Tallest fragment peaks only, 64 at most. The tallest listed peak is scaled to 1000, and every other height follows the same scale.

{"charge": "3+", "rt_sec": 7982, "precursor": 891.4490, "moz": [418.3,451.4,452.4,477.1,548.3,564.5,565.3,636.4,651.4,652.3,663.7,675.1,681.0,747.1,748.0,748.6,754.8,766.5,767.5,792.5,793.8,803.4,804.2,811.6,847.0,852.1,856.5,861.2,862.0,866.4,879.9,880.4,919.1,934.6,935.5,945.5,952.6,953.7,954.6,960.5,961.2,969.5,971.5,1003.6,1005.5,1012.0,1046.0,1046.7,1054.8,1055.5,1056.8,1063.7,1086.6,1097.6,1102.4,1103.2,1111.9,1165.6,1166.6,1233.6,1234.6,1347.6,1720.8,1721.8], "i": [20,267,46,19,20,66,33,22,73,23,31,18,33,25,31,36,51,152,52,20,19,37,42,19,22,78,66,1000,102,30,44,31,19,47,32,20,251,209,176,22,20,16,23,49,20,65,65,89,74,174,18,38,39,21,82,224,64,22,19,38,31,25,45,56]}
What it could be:
1. (+304.21)-LFAGYDDFNC(+57.02)NVWDSLK(+304.21), 99%
Modified residues: a TMTpro tag on the N-terminus, carbamidomethylation on C10 and a TMTpro tag on K17
Formula: C110[13C]14H180N24[15N]4O35S
Calculated mass: 2671.3238 Da
Precursor error: +0.5 ppm
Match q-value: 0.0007
Species: Mus musculus
Measured neutral mass: 2671.325 Da
Specificity: one end was not made by the enzyme
Order taken from the database: F2-A3, G4-Y5, N11-V12
Annotation:
- 451.4: y1
- 564.5: y2
- 651.4: y3
- 766.5: y4
- 952.6: y5
- 1165.6: y7
- 418.3: b1
- 636.4: b3
- 856.5: b5
- 971.5: b6
- 1086.6: b7
- 1233.6: b8
- 1347.6: b9
- 1720.8: b12
- 861.2: b12 2+
- 934.6: y5-H2O
- 1102.4: b16-H2O 2+
- 452.4: y1 13C
- 652.3: y3 13C
- 767.5: y4 13C
- 935.5: y5-H2O 13C
- 1166.6: y7 13C
- 1234.6: b8 13C
- 1721.8: b12 13C

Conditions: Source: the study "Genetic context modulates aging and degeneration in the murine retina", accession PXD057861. This one is from Mus musculus. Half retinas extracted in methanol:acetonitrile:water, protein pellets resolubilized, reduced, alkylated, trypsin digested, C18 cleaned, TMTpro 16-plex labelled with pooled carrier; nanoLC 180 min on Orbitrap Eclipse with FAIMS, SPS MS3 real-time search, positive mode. Sample details: material: retina; mixed conditions: nine mouse strains at 4, 12 and 18 months, both sexes, plus pooled carrier channel. Digestion: trypsin. Peptides were fragmented with CID and the spectra were recorded on Orbitrap Eclipse. Low-resolution MS/MS; allow 0.5 m/z on fragment masses.